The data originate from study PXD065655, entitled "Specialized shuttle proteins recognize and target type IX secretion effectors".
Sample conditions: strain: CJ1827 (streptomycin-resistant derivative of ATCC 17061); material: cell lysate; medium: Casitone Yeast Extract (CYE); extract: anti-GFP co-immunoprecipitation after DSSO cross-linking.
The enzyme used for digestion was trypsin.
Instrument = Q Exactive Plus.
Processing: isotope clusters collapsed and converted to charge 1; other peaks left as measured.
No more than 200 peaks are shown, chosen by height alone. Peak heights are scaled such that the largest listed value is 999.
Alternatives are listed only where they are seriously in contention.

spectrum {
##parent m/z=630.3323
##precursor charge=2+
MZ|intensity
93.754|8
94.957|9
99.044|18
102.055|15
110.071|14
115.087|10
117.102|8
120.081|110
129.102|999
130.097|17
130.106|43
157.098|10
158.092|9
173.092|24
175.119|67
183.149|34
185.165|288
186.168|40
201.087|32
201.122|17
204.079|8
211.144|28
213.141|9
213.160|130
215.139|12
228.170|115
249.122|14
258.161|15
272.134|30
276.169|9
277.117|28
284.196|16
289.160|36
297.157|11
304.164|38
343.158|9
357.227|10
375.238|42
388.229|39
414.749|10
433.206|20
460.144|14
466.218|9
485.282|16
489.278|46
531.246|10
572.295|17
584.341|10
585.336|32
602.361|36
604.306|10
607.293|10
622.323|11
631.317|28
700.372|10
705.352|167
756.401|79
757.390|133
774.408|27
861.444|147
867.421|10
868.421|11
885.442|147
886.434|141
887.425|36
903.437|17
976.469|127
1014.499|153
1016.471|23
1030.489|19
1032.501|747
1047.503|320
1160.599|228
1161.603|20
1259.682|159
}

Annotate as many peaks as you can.
175.119 y1, 489.278 y4, 604.306 y5, 705.352 y6, 861.444 y8, 976.469 y9, 1047.503 y10, 1160.599 y11, 213.160 b2, 284.196 b3, 158.092 y1-17, 1030.489 y10-17, 185.165 a2, 343.158 int. DIN, 186.168 a2 M+1, 1161.603 y11 M+1

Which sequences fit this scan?
VIAN[+0.9840]GVTDINSR
Conf.: 98%
Close rivals: nothing close

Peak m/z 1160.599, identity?
The signal at m/z 1160.599 is annotated y11: the last 11 residues (IANGVTDINSR), charge 1+.

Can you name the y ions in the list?
y1, y4, y5, y6, y8, y9, y10 and y11.

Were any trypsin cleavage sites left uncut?
Missed cleavages: none.

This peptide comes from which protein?
Thioredoxin (BKM63_18430, A0A1J7BQ54), residues 196 to 207 (not unique: other genes encoding it, 1).